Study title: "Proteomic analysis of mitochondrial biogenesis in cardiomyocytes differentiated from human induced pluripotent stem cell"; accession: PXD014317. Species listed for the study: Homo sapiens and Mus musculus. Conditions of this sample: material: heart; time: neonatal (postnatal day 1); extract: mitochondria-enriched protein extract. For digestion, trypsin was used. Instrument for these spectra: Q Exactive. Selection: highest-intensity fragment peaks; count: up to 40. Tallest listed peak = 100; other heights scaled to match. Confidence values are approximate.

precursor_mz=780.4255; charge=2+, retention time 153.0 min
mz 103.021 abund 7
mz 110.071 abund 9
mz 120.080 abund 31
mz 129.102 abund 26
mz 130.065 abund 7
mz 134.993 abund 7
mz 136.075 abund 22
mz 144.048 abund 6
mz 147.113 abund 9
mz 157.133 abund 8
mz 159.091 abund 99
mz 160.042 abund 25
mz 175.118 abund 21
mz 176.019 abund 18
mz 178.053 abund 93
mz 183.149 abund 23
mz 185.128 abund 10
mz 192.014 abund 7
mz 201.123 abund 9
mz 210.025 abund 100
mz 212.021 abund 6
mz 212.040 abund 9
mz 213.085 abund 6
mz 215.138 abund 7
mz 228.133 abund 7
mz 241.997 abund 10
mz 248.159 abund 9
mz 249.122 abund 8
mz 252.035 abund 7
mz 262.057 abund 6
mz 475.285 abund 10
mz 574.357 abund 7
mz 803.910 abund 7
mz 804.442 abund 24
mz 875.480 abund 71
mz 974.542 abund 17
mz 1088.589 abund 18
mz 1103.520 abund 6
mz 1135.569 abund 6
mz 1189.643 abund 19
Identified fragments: 147.113 y1 +K, 248.159 y2 +T, 475.285 y4 +QV, 574.357 y5 +V, 804.442 y7 +TE, 875.480 y8 +A, 974.542 y9 +V, 1088.589 y10 +N, 1189.643 y11 +T, 185.128 b2 +LA, 129.102 y1-H2O, 157.133 a2, 159.091 Imm-W
Candidate: LAWTNVATEVQVTK
ID confidence: 99%
Modified residues: none
Elemental formula: C70H114N18O22
Theoretical neutral mass: 1558.8355 Da
Error: +0.6 ppm
Intensity explained: 41%
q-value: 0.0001
From protein: Titin (Ttn, A2ASS6)
Protein positions: 23389-23402
Taxon: Mus musculus
Precursor neutral mass: 1558.836 Da
Stretches of unproven order: L1-A2, T8-E9, Q11-V12